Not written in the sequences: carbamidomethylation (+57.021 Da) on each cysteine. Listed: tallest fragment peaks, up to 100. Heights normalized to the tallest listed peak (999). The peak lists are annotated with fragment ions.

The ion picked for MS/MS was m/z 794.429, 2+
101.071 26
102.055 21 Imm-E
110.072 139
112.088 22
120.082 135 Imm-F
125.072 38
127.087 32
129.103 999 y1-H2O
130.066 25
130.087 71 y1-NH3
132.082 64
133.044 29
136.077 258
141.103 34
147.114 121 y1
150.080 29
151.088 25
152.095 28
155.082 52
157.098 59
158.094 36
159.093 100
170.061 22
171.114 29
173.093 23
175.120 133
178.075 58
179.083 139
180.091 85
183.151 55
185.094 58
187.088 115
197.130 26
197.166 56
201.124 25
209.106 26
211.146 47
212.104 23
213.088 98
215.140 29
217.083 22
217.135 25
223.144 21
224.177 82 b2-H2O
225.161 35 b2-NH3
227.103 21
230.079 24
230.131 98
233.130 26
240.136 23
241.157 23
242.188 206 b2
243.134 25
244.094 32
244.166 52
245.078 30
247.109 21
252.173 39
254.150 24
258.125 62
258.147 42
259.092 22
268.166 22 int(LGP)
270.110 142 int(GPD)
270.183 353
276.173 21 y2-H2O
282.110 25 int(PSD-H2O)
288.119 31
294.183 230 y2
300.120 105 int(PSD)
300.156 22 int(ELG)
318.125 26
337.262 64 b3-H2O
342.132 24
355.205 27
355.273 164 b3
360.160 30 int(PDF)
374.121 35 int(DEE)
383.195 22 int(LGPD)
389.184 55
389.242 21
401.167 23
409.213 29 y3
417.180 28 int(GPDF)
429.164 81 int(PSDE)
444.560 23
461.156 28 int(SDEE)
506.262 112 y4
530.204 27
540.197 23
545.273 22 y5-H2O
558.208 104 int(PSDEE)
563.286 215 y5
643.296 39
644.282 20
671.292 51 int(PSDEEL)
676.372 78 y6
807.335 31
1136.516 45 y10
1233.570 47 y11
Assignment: IKLPSDEELGPDFK
Assignment confidence: confident
Alternatives: n/a
PTMs: none
Intensity explained: 50%
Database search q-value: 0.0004
Neutral mass: 1586.843 Da
Order taken from the database: I1-K2, S5-E8

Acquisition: The study covers Rattus norvegicus and Clonorchis sinensis. Sample details: time: adult stage. The protease used was trypsin. MS/MS acquired on LTQ Orbitrap Elite.